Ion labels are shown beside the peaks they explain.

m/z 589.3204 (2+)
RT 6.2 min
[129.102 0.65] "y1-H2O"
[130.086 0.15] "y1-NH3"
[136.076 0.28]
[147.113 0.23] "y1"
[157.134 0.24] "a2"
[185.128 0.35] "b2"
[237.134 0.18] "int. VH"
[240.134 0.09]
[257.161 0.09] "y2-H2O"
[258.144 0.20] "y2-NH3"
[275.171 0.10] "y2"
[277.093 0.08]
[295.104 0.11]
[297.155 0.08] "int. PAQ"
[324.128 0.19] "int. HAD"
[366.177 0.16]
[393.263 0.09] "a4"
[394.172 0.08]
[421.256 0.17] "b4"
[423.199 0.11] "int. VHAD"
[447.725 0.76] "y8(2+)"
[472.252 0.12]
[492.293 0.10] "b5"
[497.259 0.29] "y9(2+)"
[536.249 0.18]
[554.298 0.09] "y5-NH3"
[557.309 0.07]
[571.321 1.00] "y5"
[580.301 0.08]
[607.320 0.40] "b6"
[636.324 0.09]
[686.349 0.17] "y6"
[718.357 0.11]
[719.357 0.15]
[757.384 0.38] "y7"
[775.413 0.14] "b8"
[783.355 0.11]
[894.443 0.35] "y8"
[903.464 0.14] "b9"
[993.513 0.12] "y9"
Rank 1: AIVHADPAQQK (99%)
Theoretical neutral mass: 1176.6251 Da | Precursor mass error: +1.0 ppm | Matched intensity: 80% | Cleavages seen: 8 of 10 | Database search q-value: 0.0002 | Residues the ladder does not order: A1-I2, P7-A8

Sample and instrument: The protease here was trypsin. Peptides were fragmented with HCD.